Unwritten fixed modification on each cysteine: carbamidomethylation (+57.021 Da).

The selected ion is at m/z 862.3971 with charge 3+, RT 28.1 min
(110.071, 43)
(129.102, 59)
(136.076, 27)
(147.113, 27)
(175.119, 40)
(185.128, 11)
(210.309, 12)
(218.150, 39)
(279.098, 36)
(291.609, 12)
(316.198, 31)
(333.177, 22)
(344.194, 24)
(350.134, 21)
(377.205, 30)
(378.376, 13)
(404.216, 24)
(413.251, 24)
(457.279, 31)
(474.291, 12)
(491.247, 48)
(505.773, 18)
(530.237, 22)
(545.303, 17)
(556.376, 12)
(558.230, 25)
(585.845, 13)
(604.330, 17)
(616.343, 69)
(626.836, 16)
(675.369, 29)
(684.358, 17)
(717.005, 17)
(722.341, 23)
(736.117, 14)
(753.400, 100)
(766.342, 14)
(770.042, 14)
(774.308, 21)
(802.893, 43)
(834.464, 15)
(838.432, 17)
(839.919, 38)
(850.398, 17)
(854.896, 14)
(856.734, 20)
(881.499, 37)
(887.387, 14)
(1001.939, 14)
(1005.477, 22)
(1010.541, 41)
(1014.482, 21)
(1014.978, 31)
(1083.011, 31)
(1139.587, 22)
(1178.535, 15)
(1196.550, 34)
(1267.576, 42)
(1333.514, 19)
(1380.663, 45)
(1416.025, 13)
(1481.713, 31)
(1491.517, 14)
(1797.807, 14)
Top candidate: YDAAHTDLSEDDLEEKHAQIER, probability 99%
Modified residues: none
Theoretical neutral mass: 2584.1678 Da
Error: +0.7 ppm
Bond coverage: 15 of 21
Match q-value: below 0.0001
Protein: Polyribonucleotide nucleotidyltransferase (pnp, A0A2G9IGZ6)
Fragment assignments: 175.119 y1; 545.303 y4; 616.343 y5; 753.400 y6; 377.205 y6++; 881.499 y7; 1010.541 y8; 505.773 y8++; 1139.587 y9; 626.836 y10++; 684.358 y11++; 1014.482 y17++; 1083.011 y18++; 279.098 b2; 350.134 b3; 558.230 b5; 774.308 b7; 887.387 b8; 1333.514 b12; 1005.477 y17-H2O++; 530.237 a5; 110.071 imm H; 136.076 imm Y; 1014.978 y17++ 13C

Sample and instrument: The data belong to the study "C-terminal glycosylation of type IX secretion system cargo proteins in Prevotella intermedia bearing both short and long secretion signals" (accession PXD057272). Sample source (organism): Prevotella intermedia ATCC 25611 = DSM 20706. Enzyme: trypsin. Spectrometer: Orbitrap Fusion Lumos.